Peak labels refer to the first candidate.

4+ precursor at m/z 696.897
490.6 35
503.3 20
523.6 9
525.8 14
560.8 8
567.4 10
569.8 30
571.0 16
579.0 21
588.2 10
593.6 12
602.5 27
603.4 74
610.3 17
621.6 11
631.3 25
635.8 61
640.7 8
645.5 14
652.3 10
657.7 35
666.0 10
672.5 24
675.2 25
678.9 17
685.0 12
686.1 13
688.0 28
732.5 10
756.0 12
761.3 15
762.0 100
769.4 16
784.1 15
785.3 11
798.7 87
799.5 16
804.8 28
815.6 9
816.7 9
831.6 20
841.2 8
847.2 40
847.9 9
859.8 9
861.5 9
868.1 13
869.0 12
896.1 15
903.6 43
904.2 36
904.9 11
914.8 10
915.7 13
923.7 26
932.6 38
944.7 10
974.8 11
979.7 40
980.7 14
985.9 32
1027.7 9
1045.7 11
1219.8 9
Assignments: -
Interpretation: none found
Measured neutral mass: 2783.559 Da

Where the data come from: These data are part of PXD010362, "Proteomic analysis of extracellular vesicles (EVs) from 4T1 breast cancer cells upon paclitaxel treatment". Species sampled: Mus musculus. Sample details: strain: 4T1; material: extracellular vesicles; treatment: paclitaxel; time: 72 h; medium: EV-depleted medium with 5% FBS. Instrument for these spectra: LTQ Orbitrap Elite. The fragment scans are low resolution (about ±0.5 m/z).